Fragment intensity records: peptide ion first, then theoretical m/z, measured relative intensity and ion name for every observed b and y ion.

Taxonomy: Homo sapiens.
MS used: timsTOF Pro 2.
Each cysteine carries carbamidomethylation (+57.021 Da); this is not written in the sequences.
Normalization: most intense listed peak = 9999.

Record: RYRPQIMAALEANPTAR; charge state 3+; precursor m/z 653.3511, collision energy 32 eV
444.257 [5712] y4
508.777 [6430] b8²⁺
544.295 [3928] b9²⁺
558.299 [9999] y5
600.837 [9106] b10²⁺
665.358 [5000] b11²⁺
700.877 [8568] b12²⁺
758.379 [6069] y7
892.467 [8393] b16²⁺
901.473 [6069] y16²⁺
1013.537 [4643] y10

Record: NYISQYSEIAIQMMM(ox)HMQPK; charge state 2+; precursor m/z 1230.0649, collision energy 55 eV
244.166 [4467] y2
278.114 [9999] b2
769.352 [2766] b6
1177.499 [7446] y9
1290.583 [8510] y10
1361.620 [5317] y11

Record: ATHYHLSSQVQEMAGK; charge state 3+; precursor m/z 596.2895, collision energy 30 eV
275.171 [5956] y3
406.212 [4467] y4
449.214 [9999] b8²⁺
513.244 [4255] b9²⁺
535.254 [5317] y5
562.778 [1170] b10²⁺
610.273 [7660] b5
657.827 [1170] y12²⁺
663.313 [3723] y6
756.849 [3510] b13²⁺
762.381 [2234] y7
810.389 [1489] b7
858.412 [3510] y15²⁺
890.440 [1170] y8
1025.480 [2446] b9
1177.588 [6703] y11
1314.647 [2873] y12

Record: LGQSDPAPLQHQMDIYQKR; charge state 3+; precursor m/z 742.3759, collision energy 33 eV
299.171 [3423] b3
354.214 [2416] y5²⁺
386.203 [3154] b4
431.272 [1410] y3
501.230 [8051] b5
541.277 [2551] y8²⁺
594.336 [3488] y4
598.283 [1410] b6
609.806 [1744] y9²⁺
669.320 [3757] b7
702.340 [671] b13²⁺
707.420 [671] y5
730.377 [2551] y11²⁺
778.904 [7450] y12²⁺
822.447 [1544] y6
862.949 [9530] y14²⁺
920.462 [671] y15²⁺
953.487 [3288] y7
963.978 [9999] y16²⁺
1028.007 [2483] y17²⁺
1056.518 [3691] y18²⁺
1081.546 [6708] y8
1218.605 [3623] y9
1346.663 [2885] y10
1459.747 [939] y11

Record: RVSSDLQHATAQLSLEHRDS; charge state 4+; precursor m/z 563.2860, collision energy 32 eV
257.622 [4443] y4²⁺
273.138 [6205] b5²⁺
343.209 [4907] b3
377.178 [1111] y3
378.685 [3518] y6²⁺
393.709 [8612] b7²⁺
462.238 [4814] b8²⁺
497.757 [5742] b9²⁺
514.237 [9999] y4
545.268 [5649] b5
548.281 [4814] b10²⁺
578.291 [7870] y10²⁺
583.799 [2964] b11²⁺
643.279 [3518] y5
647.829 [7685] b12²⁺
658.352 [5834] b6
756.363 [1203] y6
786.410 [8793] b7
843.396 [1852] y7
956.480 [1111] y8
994.506 [3703] b9
1084.538 [3610] y9
1166.591 [3147] b11
1256.623 [3147] y11

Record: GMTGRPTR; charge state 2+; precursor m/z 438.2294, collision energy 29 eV
290.117 [9999] b3
373.219 [8808] y3
503.239 [3669] b5
586.342 [1009] y5
687.390 [4311] y6